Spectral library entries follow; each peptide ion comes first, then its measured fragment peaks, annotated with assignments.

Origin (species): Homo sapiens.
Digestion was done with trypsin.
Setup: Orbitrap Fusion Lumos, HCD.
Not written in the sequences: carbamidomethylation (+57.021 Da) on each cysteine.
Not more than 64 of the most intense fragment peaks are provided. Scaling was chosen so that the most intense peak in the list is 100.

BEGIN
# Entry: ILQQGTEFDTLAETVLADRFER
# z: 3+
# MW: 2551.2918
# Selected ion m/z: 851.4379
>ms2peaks
120.080 | 21 immonium F
129.102 | 10
136.075 | 9
175.118 | 9 y1
178.285 | 10
199.180 | 32 a2
219.149 | 8
226.118 | 11 y3^2+
227.175 | 20 b2
240.098 | 8
242.149 | 8 LQ internal
257.124 | 11 QQ internal
304.168 | 6 y4^2+
318.181 | 12
325.187 | 8
355.233 | 16 b3
362.171 | 8
380.156 | 8
394.208 | 7
398.167 | 6
493.276 | 7
607.330 | 9 y4
650.296 | 7
653.841 | 5 y11^2+
710.382 | 6 y12^2+
727.357 | 5
728.028 | 6
760.907 | 28 y13^2+
764.369 | 10
770.044 | 36
818.420 | 25 y14^2+
878.391 | 7
891.954 | 45 y15^2+
892.464 | 60
893.481 | 9
897.447 | 5
928.509 | 55
947.970 | 7 y16-17^2+
956.475 | 25 y16^2+
956.976 | 33 y16^2+ M+1
968.507 | 7
998.522 | 9
1006.998 | 22 y17^2+
1008.434 | 7
1026.025 | 11
1026.517 | 22
1035.510 | 100 y18^2+
1057.551 | 13
1062.582 | 11
1075.559 | 11
1082.526 | 8
1090.535 | 13 y19-18^2+
1091.028 | 48 y19-17^2+
1099.539 | 54 y19^2+
1106.499 | 15
1135.587 | 6
1136.591 | 7
1146.548 | 9
1149.092 | 11
1155.055 | 28 y20-17^2+
1163.568 | 24 y20^2+
1170.633 | 10
1220.613 | 7
1285.661 | 17
END
ID confidence: 99%

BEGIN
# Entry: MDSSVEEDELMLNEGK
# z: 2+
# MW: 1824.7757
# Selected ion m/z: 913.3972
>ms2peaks
110.071 | 16
129.102 | 15 y1-18
136.075 | 11
147.112 | 13 y1
167.081 | 7
175.119 | 10
178.286 | 13
185.092 | 17
203.102 | 9
204.134 | 17 y2
229.118 | 7 VE internal
231.097 | 13
247.074 | 38 b2
256.129 | 13
266.150 | 28
272.087 | 9
284.160 | 18
315.166 | 15 y3-18
316.095 | 9 b3-18
333.176 | 11 y3
334.106 | 19 b3
371.155 | 15
385.117 | 18
389.166 | 8 DSSV internal
403.128 | 31 b4-18
403.233 | 7
421.138 | 13 b4
430.193 | 10 y4-17
431.228 | 9
431.261 | 14
447.219 | 54 y4
474.201 | 11
492.211 | 10 a5
502.195 | 8 b5-18
520.206 | 9 b5
560.304 | 45 y5
691.344 | 42 y6
789.403 | 11
797.907 | 21
798.407 | 30
804.428 | 20 y7
818.433 | 9
826.478 | 22
905.468 | 16
933.471 | 18 y8
992.499 | 42
1024.578 | 14
1048.499 | 37 y9
1063.537 | 40
1122.554 | 14
1122.891 | 14
1164.584 | 50
1177.540 | 47 y10
1240.655 | 7
1288.571 | 23 y11-18
1306.581 | 100 y11
1311.652 | 68
1405.650 | 27 y12
1410.726 | 9
1492.687 | 12 y13
1497.752 | 7
1498.761 | 11
1594.806 | 9
1595.805 | 10
END
ID confidence: 99%

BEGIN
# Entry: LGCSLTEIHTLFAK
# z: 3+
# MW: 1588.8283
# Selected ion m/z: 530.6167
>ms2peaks
110.071 | 7 immonium H
120.081 | 9 immonium F
129.102 | 18 y1-18
130.086 | 10 y1-17
133.043 | 44 immonium C(cam)
143.118 | 20 a2
147.112 | 23 y1
171.112 | 39 b2
173.128 | 19
190.064 | 6 GC-28 internal
201.033 | 8
201.123 | 13 y2-17
214.082 | 13
215.139 | 8 LT internal
218.059 | 19 GC internal
218.150 | 24 y2
220.075 | 8 CS-28 internal
231.097 | 9 TE internal
248.070 | 14 CS internal
287.081 | 15 GCS-18 internal
303.148 | 10 a3
305.091 | 18 GCS internal
331.143 | 21 b3
343.143 | 16 CSL-18 internal
344.180 | 6 LTE internal
358.708 | 15 y6^2+
361.154 | 7 CSL internal
365.218 | 21 y3
400.165 | 11 b4-18
413.203 | 7
415.250 | 15 y7^2+
467.911 | 9
470.766 | 6 y8-18^2+
473.915 | 27 y12^3+
478.302 | 14 y4
479.771 | 7 y8^2+
521.289 | 9 y9-18^2+
574.266 | 9
577.833 | 6 y10-18^2+
579.350 | 38 y5
586.837 | 38 y10^2+
621.347 | 25 y11-18^2+
630.353 | 69 y11^2+
687.350 | 19
695.373 | 7
698.397 | 7 y6-18
701.362 | 12 y12-18^2+
710.368 | 47 y12^2+
716.409 | 68 y6
729.874 | 20 y13-18^2+
738.879 | 100 y13^2+
761.391 | 6
762.394 | 7
829.493 | 40 y7
898.408 | 6
913.478 | 8
958.536 | 45 y8
1041.572 | 7 y9-18
1042.561 | 8 y9-17
1059.583 | 92 y9
1112.540 | 8 b10
1172.668 | 25 y10
1259.698 | 28 y11
1330.645 | 7
END
ID confidence: 99%